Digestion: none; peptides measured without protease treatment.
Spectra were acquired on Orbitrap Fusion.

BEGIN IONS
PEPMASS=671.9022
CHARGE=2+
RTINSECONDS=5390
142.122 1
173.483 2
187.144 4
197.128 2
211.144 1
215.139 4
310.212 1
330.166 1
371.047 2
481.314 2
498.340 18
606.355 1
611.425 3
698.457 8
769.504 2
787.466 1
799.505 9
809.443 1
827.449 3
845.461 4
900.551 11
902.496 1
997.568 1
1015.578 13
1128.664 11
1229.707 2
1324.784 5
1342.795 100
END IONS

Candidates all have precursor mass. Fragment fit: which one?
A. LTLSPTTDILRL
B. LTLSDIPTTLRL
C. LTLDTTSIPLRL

C, which is LTLDTTSIPLRL.

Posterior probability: 99%
Fragment matches:
498.340 → y(4)
611.425 → y(5)
698.457 → y(6)
799.505 → y(7)
900.551 → y(8)
1015.578 → y(9)
1128.664 → y(10)
1229.707 → y(11)
215.139 → b(2)
845.461 → b(8)
606.355 → b(11)++
481.314 → y(4)-NH3
997.568 → y(9)-H2O
197.128 → b(2)-H2O
310.212 → b(3)-H2O
827.449 → b(8)-H2O
187.144 → a(2)
1342.795 → parent
211.144 → int IP
330.166 → int TLD